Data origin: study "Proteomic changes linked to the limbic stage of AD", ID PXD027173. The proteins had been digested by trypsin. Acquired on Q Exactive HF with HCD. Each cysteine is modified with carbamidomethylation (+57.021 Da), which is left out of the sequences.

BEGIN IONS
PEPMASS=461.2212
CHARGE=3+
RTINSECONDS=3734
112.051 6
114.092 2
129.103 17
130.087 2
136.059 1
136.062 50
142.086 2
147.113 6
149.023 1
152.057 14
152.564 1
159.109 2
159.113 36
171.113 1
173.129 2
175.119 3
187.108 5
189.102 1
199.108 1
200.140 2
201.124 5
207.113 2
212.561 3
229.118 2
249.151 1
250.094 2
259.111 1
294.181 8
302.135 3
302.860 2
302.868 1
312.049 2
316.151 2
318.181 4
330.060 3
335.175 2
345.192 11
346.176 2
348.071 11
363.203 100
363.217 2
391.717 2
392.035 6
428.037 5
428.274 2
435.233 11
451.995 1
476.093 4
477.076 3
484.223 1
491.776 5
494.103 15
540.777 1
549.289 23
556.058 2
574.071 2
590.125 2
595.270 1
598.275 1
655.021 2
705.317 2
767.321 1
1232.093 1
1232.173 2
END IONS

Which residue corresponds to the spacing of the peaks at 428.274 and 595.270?
Subtraction gives 166.996, which matches the residue mass of serine (S) with phosphorylation (166.998).

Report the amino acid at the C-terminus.
Arginine, symbol R.

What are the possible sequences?
SVDISLGDS[+79.9663]PRR
Confidence: 99%

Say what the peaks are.
  159.113 a2+
  175.119 y1+
  187.108 b2+
  249.151 y4-H3PO4++
  302.135 b3+
  316.151 DIS internal
  335.175 y6-H3PO4++
  391.717 y7-H3PO4++
  428.274 y3+
  435.233 y8-H3PO4++
  484.223 y8++
  491.776 y9-H3PO4++
  549.289 y10-H3PO4++
  595.270 y4+
  598.275 y10++
  767.321 y6+